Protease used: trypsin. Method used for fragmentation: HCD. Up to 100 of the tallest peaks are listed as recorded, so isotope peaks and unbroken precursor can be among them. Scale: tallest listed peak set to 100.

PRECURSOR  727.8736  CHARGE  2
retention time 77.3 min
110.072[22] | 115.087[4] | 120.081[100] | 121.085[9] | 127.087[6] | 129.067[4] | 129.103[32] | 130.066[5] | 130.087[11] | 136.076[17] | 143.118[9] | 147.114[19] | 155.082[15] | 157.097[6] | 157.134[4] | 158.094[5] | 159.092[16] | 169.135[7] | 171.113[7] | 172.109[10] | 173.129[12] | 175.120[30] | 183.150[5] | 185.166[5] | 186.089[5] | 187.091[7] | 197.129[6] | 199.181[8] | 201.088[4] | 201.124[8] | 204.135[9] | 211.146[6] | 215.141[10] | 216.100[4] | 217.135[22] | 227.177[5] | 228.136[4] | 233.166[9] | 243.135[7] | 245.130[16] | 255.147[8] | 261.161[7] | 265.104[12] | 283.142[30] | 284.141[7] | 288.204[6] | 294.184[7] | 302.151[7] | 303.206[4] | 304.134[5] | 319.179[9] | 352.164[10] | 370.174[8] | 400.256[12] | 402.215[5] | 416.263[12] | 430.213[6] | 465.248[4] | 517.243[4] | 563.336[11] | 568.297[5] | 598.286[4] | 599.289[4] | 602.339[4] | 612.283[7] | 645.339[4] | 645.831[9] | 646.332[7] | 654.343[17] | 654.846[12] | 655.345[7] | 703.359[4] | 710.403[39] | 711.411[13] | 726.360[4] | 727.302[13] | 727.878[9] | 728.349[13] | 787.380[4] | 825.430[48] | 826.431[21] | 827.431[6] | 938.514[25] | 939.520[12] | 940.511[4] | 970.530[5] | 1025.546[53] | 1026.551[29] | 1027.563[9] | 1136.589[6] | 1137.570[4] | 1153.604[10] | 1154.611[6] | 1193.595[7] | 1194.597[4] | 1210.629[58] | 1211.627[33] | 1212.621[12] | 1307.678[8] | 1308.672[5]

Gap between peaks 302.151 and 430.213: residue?
Here the gap is 128.062, a match for glutamine (Q) with its residue mass of 128.059.

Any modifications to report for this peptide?
No reportable modification.

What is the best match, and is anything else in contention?
FPGQSIDFFGALR
Probability: 99%
Other contenders: n/a

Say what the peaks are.
120.081 -> imm. F, 121.085 -> imm. F iso1, 127.087 -> internal PG-CO, 129.067 -> internal GA, 155.082 -> internal PG, 158.094 -> y1-NH3, 173.129 -> internal SI-CO, 175.120 -> y1, 186.089 -> internal GQ, 201.124 -> internal SI, 216.100 -> internal QS, 217.135 -> a2, 245.130 -> b2, 283.142 -> internal PGQ, 284.141 -> b3-H2O, 288.204 -> y2, 302.151 -> b3, 370.174 -> internal PGQS, 402.215 -> a4, 416.263 -> y4, 430.213 -> b4, 517.243 -> b5, 563.336 -> y5, 568.297 -> y10-H2O^2, 598.286 -> internal PGQSID, 645.339 -> y12-H2O^2, 645.831 -> y12-NH3^2, 646.332 -> y12-NH3^2 iso1, 654.343 -> y12^2, 654.846 -> y12^2 iso1, 655.345 -> y12^2 iso2, 710.403 -> y6, 711.411 -> y6 iso1, 727.878 -> precursor^2, 825.430 -> y7, 826.431 -> y7 iso1, 827.431 -> y7 iso2, 938.514 -> y8, 939.520 -> y8 iso1, 1025.546 -> y9, 1026.551 -> y9 iso1, 1027.563 -> y9 iso2, 1136.589 -> y10-NH3, 1153.604 -> y10, 1154.611 -> y10 iso1, 1193.595 -> y11-NH3, 1194.597 -> y11-NH3 iso1, 1210.629 -> y11, 1211.627 -> y11 iso1, 1212.621 -> y11 iso2, 1307.678 -> y12, 1308.672 -> y12 iso1

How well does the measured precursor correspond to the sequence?
Expected m/z 727.8750; deviation -1.9 ppm.